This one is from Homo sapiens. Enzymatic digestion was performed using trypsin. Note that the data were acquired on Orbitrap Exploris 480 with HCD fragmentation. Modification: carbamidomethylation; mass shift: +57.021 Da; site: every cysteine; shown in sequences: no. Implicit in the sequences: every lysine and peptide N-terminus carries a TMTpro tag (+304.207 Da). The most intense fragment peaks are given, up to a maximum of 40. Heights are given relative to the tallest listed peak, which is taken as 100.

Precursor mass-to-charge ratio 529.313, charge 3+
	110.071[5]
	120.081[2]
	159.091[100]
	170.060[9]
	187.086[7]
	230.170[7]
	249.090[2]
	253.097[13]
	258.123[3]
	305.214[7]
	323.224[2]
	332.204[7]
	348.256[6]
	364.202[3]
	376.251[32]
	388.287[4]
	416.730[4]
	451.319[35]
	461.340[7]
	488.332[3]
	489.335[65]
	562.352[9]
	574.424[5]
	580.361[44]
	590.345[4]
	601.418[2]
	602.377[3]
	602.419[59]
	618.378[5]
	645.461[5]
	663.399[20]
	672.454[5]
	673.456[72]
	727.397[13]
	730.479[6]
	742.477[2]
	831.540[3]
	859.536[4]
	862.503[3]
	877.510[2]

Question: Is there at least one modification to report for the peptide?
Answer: Modified: yes (oxidation on M6).

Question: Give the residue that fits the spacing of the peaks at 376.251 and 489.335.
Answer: The difference is 113.084, which corresponds to leucine or isoleucine (L/I), residue mass 113.084.

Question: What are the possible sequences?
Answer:
#1 AIIAWM[Oxidation]EK: 0.99

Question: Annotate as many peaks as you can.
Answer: 451.319 is y1 +K, 580.361 is y2 +E, 727.397 is y3 +M[Oxidation], 364.202 is y3²⁺, 376.251 is b1 +A, 489.335 is b2 +I, 602.419 is b3 +I, 673.456 is b4 +A, 859.536 is b5 +W, 562.352 is y2-H2O, 663.399 is y3-CH4SO, 332.204 is y3-CH4SO²⁺, 348.256 is a1, 461.340 is a2, 574.424 is a3, 645.461 is a4, 831.540 is a5, 258.123 is internal AW, 159.091 is immonium W, 305.214 is cleaved tag

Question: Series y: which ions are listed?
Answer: y1, y2 and y3.

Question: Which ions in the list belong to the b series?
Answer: b1, b2, b3, b4 and b5.

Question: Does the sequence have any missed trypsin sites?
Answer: None present.

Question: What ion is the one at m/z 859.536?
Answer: The ion at m/z 859.536 is b5, corresponding to the first 5 residues (AIIAW), charge 1+.